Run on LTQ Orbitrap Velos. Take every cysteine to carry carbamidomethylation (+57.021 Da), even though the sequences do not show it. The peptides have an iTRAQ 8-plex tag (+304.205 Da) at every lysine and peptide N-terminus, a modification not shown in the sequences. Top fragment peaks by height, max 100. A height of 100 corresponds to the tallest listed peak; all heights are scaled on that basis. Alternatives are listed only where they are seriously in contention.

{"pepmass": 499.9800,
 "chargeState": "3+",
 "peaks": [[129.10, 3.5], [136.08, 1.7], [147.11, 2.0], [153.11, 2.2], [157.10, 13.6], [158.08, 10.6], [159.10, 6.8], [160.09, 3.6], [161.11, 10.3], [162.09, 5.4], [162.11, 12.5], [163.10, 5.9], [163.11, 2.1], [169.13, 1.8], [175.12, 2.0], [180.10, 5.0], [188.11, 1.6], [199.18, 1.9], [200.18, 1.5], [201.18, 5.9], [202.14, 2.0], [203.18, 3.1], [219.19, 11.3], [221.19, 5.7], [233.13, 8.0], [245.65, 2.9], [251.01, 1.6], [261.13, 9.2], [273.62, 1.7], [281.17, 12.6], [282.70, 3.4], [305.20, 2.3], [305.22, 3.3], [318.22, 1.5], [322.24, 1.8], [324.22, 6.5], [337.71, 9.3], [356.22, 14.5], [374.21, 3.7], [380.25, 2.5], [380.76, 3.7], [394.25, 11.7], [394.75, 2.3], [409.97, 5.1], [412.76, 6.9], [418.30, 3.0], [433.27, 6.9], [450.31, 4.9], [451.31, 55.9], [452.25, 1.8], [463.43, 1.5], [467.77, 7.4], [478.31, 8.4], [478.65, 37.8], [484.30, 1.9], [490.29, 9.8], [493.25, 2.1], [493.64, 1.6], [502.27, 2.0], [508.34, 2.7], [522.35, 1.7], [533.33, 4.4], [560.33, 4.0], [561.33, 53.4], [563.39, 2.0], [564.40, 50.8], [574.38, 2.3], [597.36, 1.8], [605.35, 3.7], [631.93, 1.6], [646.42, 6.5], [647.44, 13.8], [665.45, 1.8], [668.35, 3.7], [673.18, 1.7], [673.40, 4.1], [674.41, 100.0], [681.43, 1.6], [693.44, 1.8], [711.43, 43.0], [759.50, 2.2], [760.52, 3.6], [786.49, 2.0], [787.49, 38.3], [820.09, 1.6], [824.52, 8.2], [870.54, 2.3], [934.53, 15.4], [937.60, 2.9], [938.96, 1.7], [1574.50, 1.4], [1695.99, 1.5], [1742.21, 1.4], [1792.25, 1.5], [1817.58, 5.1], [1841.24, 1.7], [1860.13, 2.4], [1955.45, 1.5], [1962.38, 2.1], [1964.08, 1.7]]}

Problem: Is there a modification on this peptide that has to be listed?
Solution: Yes, this peptide has oxidation on M6.

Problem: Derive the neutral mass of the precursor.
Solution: The m/z less the proton mass (1.00728), all multiplied by 3, is 1496.918 Da.

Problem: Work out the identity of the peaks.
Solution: y1 at 451.31 | y2 at 564.40 | y2++ at 282.70 | y3 at 711.43 | y3++ at 356.22 | y4 at 824.52 | y4++ at 412.76 | y5 at 937.60 | y7++ at 533.33 | b1 at 433.27 | b2 at 490.29 | b3 at 561.33 | b4 at 674.41 | b5 at 787.49 | b6 at 934.53 | y3-CH4SO at 647.44 | y3-CH4SO++ at 324.22 | y4-CH4SO at 760.52 | y4-CH4SO++ at 380.76 | b6-CH4SO at 870.54 | a4 at 646.42 | a5 at 759.50 | precursor-CH4SO+++ at 478.65 | internal IM[Oxidation]-CO at 233.13 | internal IM[Oxidation] at 261.13 | internal LIM[Oxidation] at 374.21 | intact tag at 305.22

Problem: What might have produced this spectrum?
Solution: QGALIM[Oxidation]IK - 99%

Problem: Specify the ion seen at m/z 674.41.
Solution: mz=674.41; ion=b4; description=the first 4 residues (QGAL), charge 1+

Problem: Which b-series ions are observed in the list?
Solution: b1, b2, b3, b4, b5 and b6.